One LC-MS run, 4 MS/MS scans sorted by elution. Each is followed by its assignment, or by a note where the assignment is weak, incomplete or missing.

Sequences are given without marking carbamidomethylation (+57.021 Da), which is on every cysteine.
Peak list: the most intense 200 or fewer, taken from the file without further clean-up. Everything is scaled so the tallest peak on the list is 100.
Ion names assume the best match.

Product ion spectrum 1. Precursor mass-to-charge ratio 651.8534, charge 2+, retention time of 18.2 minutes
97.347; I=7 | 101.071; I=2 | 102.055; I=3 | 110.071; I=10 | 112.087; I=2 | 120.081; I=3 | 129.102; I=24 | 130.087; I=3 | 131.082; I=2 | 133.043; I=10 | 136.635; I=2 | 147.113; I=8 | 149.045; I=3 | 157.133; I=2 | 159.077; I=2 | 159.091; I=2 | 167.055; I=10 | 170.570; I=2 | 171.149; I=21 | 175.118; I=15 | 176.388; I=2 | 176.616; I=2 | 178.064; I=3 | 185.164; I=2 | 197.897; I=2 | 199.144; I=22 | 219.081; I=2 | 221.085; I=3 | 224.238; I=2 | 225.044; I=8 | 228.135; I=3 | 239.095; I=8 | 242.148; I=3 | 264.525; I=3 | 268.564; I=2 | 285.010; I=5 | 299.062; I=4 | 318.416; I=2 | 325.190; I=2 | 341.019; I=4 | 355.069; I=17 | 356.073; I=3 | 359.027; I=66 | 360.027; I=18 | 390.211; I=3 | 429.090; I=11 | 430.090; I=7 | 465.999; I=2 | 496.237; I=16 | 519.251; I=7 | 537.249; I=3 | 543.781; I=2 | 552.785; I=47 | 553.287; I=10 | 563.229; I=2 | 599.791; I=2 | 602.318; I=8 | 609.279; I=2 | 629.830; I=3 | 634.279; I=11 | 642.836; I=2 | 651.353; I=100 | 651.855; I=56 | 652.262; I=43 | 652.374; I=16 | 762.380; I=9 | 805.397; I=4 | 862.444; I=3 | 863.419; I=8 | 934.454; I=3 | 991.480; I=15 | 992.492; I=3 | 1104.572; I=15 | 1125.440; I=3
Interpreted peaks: none made
Plausible peptides: no peptide assigned

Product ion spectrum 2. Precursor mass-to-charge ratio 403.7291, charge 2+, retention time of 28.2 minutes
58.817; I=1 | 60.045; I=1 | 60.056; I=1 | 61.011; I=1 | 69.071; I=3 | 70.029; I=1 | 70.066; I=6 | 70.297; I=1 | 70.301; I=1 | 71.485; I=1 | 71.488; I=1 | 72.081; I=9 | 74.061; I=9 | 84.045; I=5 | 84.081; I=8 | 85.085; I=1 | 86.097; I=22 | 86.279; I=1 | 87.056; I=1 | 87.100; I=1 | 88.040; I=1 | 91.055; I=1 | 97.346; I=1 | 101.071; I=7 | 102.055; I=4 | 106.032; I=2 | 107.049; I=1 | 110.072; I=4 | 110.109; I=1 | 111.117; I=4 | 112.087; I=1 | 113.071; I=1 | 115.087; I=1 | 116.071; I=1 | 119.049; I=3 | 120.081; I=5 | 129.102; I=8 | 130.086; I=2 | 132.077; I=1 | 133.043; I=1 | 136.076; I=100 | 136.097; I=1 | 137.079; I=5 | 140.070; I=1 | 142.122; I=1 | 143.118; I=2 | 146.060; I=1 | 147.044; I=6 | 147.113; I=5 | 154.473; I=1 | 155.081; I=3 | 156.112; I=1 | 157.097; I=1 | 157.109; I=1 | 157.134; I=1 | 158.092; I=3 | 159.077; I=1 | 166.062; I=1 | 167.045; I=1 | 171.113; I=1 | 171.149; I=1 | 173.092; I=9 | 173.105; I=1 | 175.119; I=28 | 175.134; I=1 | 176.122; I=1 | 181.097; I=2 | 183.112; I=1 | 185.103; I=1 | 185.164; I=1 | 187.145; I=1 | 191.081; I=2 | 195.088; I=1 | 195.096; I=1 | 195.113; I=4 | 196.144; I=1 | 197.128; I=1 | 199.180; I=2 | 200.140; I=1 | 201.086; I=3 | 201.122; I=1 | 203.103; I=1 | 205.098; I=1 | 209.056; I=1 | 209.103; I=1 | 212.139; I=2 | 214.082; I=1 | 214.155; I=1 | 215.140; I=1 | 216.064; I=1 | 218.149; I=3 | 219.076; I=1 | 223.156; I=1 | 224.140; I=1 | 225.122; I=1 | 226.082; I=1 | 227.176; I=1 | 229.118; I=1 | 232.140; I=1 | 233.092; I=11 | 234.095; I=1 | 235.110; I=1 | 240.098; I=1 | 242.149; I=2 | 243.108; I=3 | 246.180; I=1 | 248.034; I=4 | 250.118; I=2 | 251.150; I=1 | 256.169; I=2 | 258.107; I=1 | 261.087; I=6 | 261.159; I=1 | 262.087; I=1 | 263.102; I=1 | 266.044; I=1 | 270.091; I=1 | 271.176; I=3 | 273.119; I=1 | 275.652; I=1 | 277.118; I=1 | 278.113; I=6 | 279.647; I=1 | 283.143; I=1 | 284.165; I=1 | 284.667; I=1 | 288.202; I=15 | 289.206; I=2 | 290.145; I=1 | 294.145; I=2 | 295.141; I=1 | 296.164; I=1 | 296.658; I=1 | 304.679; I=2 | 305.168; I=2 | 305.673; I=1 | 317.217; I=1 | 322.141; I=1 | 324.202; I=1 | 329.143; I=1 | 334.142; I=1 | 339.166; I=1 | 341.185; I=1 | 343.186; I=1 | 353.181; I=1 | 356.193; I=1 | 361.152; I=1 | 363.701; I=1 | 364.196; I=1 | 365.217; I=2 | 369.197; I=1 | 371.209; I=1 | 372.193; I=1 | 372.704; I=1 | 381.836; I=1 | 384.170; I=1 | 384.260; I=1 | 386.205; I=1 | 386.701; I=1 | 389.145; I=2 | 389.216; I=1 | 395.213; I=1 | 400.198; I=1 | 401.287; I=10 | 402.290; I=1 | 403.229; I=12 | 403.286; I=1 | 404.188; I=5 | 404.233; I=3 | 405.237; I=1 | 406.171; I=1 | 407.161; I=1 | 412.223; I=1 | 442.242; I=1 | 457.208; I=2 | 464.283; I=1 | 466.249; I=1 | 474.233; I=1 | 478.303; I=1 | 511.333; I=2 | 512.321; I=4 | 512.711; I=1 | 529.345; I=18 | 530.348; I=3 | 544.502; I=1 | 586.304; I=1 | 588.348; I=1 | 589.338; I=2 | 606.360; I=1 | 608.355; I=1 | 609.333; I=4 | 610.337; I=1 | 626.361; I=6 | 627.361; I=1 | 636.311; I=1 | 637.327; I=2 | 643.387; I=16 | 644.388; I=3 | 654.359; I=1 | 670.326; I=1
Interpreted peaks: none made
Plausible peptides: unassigned

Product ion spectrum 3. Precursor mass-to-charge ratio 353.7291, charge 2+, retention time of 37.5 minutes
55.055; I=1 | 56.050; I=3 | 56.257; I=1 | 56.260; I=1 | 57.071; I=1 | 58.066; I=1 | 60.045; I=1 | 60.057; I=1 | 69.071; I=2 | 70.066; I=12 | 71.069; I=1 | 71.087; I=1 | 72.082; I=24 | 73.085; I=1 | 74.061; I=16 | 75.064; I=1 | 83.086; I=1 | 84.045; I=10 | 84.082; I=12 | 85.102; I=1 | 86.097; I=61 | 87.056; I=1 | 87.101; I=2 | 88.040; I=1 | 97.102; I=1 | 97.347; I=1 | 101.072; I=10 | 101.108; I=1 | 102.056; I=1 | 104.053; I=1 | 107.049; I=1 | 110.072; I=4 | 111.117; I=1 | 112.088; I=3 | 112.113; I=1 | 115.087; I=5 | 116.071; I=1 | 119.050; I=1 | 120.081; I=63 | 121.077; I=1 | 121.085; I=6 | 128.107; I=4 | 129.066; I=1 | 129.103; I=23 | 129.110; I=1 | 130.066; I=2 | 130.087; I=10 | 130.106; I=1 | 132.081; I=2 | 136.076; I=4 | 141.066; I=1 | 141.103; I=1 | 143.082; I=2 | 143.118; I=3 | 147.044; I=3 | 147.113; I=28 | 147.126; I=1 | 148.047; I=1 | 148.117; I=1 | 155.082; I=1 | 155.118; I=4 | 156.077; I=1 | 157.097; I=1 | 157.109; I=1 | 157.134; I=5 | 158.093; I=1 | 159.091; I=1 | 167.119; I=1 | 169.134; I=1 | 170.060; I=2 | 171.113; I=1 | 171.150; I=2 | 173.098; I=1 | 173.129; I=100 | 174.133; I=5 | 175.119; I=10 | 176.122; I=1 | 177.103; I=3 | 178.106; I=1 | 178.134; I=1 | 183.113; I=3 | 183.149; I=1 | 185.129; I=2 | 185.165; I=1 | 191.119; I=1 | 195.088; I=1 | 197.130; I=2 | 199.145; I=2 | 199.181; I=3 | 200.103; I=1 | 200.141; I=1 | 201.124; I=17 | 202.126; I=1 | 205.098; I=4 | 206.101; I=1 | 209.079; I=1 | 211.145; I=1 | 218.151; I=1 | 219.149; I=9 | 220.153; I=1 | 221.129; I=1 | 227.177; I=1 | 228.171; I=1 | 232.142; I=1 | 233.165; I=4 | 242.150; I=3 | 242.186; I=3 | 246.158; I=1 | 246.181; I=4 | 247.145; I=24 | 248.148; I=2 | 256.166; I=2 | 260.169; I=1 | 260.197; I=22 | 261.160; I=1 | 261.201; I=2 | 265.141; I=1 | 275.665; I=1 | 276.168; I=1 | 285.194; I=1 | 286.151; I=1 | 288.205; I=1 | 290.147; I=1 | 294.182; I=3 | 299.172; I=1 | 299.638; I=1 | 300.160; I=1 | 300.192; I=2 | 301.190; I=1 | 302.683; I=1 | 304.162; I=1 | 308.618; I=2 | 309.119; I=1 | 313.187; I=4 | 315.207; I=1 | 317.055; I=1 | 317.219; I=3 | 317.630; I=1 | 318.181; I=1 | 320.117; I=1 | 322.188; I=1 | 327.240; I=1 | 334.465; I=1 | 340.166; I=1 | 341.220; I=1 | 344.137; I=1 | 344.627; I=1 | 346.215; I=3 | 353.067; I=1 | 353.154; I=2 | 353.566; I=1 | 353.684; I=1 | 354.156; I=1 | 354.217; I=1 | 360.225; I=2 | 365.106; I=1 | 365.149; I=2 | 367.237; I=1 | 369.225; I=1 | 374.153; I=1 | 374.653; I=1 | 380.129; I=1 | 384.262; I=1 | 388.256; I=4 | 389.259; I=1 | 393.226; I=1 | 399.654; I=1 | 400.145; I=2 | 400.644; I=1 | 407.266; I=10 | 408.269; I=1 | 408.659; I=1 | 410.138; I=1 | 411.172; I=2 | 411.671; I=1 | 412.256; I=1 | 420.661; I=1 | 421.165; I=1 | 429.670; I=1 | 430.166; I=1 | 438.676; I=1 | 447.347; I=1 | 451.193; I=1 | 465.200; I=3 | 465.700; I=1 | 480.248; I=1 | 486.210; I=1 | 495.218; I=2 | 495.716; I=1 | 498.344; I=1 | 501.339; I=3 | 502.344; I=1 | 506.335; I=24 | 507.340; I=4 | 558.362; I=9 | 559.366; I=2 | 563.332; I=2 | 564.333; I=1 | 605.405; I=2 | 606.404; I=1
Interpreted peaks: none made
Plausible peptides: unidentified

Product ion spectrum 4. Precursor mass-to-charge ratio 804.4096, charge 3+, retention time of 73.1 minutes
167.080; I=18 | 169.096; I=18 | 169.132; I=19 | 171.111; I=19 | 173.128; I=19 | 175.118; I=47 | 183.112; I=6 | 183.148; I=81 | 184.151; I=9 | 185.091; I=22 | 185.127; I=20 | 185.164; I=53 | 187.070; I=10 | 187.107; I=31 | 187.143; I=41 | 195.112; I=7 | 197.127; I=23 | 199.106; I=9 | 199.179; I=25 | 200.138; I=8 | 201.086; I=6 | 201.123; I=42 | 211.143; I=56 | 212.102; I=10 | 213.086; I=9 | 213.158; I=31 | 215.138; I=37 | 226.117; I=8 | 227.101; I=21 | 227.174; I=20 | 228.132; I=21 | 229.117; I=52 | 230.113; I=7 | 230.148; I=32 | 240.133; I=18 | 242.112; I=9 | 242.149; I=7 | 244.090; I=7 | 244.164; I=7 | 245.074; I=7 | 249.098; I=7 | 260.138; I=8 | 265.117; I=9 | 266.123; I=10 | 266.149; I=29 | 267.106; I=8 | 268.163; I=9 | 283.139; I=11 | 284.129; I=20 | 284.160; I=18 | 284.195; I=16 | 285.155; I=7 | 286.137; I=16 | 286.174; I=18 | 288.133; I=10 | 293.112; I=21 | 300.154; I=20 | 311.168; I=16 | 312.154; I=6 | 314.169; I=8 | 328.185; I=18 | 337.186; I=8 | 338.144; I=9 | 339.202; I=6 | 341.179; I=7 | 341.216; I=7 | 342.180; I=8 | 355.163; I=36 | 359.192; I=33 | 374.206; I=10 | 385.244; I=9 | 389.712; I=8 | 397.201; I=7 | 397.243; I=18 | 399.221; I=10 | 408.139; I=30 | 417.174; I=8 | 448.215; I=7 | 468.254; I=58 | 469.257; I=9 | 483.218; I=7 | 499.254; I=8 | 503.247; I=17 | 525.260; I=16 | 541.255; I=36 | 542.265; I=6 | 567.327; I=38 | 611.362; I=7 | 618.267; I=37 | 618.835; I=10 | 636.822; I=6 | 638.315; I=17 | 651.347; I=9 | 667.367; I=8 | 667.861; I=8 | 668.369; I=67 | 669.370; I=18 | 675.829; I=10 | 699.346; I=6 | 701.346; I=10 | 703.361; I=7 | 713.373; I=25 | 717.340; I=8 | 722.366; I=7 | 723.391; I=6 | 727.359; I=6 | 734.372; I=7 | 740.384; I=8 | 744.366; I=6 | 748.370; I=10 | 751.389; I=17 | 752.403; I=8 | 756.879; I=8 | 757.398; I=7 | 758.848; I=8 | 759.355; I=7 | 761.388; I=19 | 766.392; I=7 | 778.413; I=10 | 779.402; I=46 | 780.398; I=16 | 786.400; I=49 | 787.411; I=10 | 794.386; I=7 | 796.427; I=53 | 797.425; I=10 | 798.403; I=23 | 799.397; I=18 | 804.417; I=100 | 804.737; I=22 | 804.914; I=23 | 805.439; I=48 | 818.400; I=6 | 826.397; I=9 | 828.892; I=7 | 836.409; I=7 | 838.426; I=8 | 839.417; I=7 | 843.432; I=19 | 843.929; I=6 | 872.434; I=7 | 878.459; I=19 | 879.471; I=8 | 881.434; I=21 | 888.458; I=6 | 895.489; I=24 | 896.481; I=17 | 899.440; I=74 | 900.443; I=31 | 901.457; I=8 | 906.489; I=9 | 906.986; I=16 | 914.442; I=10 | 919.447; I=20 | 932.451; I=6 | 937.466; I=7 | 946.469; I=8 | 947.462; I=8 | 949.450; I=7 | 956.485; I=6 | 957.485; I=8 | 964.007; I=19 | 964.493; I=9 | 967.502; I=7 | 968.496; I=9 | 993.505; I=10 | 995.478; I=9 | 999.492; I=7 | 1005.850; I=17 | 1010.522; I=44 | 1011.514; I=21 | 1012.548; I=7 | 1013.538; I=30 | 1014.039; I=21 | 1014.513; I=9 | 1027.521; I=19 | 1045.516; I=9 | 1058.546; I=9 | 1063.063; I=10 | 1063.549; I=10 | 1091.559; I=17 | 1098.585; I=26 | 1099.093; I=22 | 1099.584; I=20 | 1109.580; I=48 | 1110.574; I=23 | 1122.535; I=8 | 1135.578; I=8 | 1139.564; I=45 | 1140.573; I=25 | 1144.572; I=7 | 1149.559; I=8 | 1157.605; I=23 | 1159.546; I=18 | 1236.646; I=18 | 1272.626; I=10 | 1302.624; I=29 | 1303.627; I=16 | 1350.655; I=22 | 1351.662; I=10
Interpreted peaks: none made
Plausible peptides: unknown

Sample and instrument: The sample derives from Moorella thermoacetica ATCC 39073. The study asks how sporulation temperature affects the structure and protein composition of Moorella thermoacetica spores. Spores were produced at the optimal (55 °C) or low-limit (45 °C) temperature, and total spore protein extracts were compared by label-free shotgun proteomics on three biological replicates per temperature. The sample: strain: ATCC 39073; material: spores; treatment: sporulation at 55 °C; medium: meat liver agar; extract: total spore protein extract. The peptides result from digestion with trypsin. MS/MS on Exactive Plus, fragmentation by HCD.